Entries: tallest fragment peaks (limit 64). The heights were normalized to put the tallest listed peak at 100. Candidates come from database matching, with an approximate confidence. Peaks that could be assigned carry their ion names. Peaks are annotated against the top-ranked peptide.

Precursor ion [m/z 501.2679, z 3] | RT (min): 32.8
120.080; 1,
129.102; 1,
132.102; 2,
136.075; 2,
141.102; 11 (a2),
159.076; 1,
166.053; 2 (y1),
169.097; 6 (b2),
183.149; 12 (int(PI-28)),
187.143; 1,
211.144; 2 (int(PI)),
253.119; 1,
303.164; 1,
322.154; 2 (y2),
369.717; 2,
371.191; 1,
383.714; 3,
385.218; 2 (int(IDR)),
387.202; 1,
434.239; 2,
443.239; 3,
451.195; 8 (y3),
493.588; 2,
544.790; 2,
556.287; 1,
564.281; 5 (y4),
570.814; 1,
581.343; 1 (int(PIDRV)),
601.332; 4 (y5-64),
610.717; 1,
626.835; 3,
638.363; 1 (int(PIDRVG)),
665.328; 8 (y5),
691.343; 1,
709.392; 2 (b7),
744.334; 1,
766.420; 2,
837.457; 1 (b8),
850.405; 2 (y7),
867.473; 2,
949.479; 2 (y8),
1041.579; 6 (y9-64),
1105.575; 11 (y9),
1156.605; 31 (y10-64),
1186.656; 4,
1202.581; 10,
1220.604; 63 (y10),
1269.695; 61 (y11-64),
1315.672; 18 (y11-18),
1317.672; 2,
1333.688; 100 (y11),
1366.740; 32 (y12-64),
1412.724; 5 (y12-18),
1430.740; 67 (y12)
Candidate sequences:
1. APIDRVGQTIERM(+15.99): 99%
Mods: oxidation on M13 | Formula: C62H108N20O21S | Precursor error: +6.7 ppm | Intensity explained: 89% | Precursor neutral mass: 1500.782 Da

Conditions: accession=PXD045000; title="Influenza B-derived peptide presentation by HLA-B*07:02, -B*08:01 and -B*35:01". The biological source of the sample is Homo sapiens. No protease step here; the peptides were measured undigested. Acquisition instrument: Q Exactive.